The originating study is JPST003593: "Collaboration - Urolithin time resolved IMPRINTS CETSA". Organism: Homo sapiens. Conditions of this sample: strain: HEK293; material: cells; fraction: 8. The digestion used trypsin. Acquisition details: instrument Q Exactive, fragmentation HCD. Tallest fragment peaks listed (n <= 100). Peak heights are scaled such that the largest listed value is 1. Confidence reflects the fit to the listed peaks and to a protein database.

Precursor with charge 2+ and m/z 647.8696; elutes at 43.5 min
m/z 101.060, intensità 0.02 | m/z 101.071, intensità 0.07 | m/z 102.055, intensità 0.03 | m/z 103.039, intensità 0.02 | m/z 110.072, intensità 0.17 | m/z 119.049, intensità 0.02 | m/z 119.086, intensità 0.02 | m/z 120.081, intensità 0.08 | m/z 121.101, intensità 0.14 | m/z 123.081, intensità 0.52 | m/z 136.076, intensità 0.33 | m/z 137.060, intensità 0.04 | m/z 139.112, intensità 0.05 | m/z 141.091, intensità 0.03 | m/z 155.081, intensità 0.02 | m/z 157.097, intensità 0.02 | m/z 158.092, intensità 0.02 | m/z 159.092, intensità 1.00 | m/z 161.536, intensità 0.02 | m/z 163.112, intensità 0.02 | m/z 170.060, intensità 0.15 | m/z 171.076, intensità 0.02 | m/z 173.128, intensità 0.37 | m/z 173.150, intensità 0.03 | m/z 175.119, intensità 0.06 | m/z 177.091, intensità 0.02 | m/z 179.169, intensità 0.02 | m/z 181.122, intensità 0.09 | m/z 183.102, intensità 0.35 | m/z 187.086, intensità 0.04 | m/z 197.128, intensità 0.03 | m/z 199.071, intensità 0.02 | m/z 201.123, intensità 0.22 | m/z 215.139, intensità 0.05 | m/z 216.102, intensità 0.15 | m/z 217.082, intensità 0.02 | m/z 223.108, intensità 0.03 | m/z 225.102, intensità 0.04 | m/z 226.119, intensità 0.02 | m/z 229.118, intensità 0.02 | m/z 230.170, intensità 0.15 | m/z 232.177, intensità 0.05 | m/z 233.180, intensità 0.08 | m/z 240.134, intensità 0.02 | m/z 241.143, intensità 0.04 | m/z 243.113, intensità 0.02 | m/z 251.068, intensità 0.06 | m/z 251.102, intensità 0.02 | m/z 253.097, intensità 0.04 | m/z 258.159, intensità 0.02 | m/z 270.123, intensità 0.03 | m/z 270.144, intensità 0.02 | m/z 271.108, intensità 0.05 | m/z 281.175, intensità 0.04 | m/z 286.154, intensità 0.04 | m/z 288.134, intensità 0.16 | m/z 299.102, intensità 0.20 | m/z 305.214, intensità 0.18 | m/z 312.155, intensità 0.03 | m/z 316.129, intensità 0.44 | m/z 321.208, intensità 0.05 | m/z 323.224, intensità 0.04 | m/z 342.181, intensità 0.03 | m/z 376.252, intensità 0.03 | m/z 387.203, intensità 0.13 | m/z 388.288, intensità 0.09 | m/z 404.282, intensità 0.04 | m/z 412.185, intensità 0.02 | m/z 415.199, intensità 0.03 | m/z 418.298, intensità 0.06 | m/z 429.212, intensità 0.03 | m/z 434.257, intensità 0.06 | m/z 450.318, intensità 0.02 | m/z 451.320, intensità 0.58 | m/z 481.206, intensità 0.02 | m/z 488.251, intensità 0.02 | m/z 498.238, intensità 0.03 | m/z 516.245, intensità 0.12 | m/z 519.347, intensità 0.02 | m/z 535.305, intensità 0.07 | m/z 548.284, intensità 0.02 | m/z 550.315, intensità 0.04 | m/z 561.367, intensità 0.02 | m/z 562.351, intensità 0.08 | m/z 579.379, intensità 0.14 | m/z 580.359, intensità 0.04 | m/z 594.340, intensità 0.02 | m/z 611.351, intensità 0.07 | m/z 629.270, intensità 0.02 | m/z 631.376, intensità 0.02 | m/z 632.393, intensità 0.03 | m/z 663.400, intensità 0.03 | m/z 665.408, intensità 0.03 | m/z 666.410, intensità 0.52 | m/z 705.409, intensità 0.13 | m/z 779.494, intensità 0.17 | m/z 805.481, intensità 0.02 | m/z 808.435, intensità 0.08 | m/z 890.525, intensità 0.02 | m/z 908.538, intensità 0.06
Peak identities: y1 at 451.320; y2 at 579.379; y3 at 666.410; y4 at 779.494; y5 at 908.538; b2 at 201.123; b3 at 387.203; b4 at 516.245; y2-H2O at 561.367; y2-NH3 at 562.351; y5-H2O at 890.525; b4-H2O at 498.238; a2 at 173.128; a4 at 488.251; VWE internal at 415.199; WEI internal at 429.212; immonium Q at 101.071; immonium E at 102.055; immonium W at 159.092; cleaved tag at 305.214
Leading candidate: TVWEISQK[+304.2071] (confidence 99%)
Modifications: a TMTpro tag on K8 | Molecular formula: C53[13C]7H96N12[15N]2O17 | Calculated mass: 1293.7253 Da | From protein: Ribonucleoside-diphosphate reductase large subunit (RRM1, P23921) | Protein positions: 682-689 | Measured neutral mass: 1293.725 Da | Order not shown by the fragments: T1-V2